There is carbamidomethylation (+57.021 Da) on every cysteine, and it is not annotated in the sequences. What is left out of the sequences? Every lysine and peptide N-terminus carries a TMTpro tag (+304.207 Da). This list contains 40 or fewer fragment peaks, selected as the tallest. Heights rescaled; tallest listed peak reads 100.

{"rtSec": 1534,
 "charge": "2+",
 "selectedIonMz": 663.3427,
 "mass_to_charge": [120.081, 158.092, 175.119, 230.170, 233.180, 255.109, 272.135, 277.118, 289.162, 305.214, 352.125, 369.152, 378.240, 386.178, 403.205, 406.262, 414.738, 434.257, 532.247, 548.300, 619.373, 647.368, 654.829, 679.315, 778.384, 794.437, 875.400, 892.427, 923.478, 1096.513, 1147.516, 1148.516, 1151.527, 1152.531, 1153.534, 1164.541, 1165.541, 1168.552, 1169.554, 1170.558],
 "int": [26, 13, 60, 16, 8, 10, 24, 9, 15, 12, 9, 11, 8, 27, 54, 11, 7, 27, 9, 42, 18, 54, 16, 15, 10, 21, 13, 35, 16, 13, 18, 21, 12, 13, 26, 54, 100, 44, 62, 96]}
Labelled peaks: y1 +R (175.119); y2 +N (289.162); y3 +N (403.205); y4 +E (532.247); y5 +F (679.315); y6 +V (778.384); y7 +N (892.427); b1 +E (434.257); b2 +N (548.300); b3 +V (647.368); b4 +F (794.437); b5 +E (923.478); y1-17 (158.092); y2-17 (272.135); y3-17 (386.178); y7-17 (875.400); a1 (406.262); a3 (619.373); parent-17^2 (654.829); internal FE (277.118); immonium F (120.081); whole tag (305.214)
Peptide candidates:
- ENVFENNR, near certain
Chemical formula: C50[13C]7H89N15[15N]2O19
Calculated monoisotopic mass: 1324.6696 Da
Intensity explained: 50%
Bonds covered: 7 of 7
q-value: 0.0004
Precursor neutral mass: 1324.671 Da
Stretches of unproven order: none

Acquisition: Sample source (organism): Rattus norvegicus. Recorded for this sample: material: whole brain. The protein sample was treated with trypsin for digestion. Run on Orbitrap Fusion, fragmented with HCD.